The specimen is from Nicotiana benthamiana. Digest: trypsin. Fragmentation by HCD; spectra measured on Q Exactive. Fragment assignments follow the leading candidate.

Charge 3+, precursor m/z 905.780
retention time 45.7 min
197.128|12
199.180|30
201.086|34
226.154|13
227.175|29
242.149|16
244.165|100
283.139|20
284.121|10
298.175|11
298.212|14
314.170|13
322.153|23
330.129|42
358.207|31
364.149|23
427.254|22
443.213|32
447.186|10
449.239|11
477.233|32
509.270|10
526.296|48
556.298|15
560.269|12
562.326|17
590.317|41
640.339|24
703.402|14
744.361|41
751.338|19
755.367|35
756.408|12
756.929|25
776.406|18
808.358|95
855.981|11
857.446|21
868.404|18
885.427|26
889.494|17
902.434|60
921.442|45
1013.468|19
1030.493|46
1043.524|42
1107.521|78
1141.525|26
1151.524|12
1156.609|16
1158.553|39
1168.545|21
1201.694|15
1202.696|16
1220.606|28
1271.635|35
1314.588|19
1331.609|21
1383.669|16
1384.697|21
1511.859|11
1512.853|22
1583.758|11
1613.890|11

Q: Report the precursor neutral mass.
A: M = (m/z − 1.00728) × 3 = 2714.318 Da.

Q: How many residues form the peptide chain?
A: 24 residues in total.

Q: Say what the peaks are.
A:
int. IL-CO 199.180
b2 201.086
y2-H2O 226.154
int. IL 227.175
int. LQ 242.149
y2 244.165
int. NPA 283.139
b3 330.129
y3 358.207
b4 443.213
int. PDAY 447.186
y5-NH3 509.270
y5 526.296
b5 556.298
int. PDAYI 560.269
y6 640.339
y7 755.367
b8-NH3 868.404
b8 885.427
y8 902.434
y9-NH3 1013.468
y9 1030.493
y10-NH3 1141.525
b11-NH3 1151.524
y10 1158.553
b11 1168.545
y11 1271.635
b12-NH3 1314.588
b12 1331.609

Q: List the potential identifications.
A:
  AEEILNNTPDAYILQQFDNPANPK (prob. 99%)

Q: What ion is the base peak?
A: At m/z 244.165 the ion is y2, which denotes the last 2 residues (PK), charge 1+.

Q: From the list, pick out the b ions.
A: b2, b3, b4, b5, b8, b11 and b12.

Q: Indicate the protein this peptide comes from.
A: Cysteine synthase (LOC104219371, A0A1U7W303, Nicotiana sylvestris), residues 197 to 220 (other genes whose proteins hold it: 2).

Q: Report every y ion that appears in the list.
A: y2, y3, y5, y6, y7, y8, y9, y10 and y11.